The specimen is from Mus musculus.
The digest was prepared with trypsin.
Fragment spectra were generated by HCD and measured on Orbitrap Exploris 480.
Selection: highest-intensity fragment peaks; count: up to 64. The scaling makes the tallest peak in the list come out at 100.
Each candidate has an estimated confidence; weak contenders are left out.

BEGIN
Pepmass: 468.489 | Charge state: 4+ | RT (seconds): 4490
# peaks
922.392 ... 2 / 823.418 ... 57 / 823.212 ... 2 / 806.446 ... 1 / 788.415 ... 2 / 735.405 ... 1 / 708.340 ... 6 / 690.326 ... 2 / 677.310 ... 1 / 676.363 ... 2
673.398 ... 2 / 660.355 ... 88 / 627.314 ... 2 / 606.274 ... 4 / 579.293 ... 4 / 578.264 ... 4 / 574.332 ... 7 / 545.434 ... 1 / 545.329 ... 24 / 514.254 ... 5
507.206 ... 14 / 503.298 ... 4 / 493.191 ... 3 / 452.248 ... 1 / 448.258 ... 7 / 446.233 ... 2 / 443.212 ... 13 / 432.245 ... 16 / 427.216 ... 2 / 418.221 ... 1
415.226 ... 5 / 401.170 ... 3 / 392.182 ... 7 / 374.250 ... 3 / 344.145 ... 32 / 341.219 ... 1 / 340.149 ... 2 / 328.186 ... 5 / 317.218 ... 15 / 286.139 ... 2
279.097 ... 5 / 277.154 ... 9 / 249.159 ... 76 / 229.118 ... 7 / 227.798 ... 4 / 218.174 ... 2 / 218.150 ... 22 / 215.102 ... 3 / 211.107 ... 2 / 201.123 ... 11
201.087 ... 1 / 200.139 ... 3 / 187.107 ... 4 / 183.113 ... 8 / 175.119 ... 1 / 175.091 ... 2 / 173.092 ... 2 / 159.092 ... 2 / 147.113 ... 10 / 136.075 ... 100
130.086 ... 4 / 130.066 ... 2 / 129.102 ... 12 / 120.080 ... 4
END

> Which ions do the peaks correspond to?
y1 = 147.113; y3 = 374.250; y4 = 503.298; y5 = 574.332; y6 = 673.398; b2 = 277.154; y1-H2O = 129.102; y1-NH3 = 130.086; a2 = 249.159; int(DVA) = 286.139; imm(Y) = 136.075; imm(W) = 159.092

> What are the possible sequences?
YLAEKYEWDVAEARK - confident, 98%
Another precursor seems to contribute: LYDIDVAK (2+, m/z 468.75): y2 = 218.150; y3 = 317.218; b3 = 392.182; y4 = 432.245; y5 = 545.329; y6 = 660.355; y7 = 823.418